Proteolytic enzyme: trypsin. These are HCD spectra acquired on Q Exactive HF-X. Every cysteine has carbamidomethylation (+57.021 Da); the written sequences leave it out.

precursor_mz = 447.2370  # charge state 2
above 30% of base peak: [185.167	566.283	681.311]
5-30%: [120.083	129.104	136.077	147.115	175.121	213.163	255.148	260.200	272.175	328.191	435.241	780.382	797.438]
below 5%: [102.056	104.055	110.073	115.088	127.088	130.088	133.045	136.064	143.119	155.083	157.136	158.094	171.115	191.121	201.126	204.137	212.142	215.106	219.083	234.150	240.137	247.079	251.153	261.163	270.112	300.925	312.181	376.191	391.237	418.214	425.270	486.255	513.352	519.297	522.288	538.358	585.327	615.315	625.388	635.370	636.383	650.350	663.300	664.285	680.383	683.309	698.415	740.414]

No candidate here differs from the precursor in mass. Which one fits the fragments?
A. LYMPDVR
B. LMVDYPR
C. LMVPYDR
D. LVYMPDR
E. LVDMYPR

Option: E; peptide: LVDMYPR. Matched b and y ions by option: 2 for A, 4 for B, 2 for C, 4 for D and 8 for E.

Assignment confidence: 0.99
Fragment annotation:
- imm M, 104.055
- imm Y, 136.077
- y1-NH3+, 158.094
- y1+, 175.121
- a2+, 185.167
- b2+, 213.163
- internal VD, 215.106
- internal DM-CO, 219.083
- internal DM, 247.079
- y2-NH3+, 255.148
- y2+, 272.175
- b3+, 328.191
- y3-NH3+, 418.214
- y3+, 435.241
- y4+, 566.283
- y5-H2O+, 663.300
- y5-NH3+, 664.285
- y5+, 681.311
- y6+, 780.382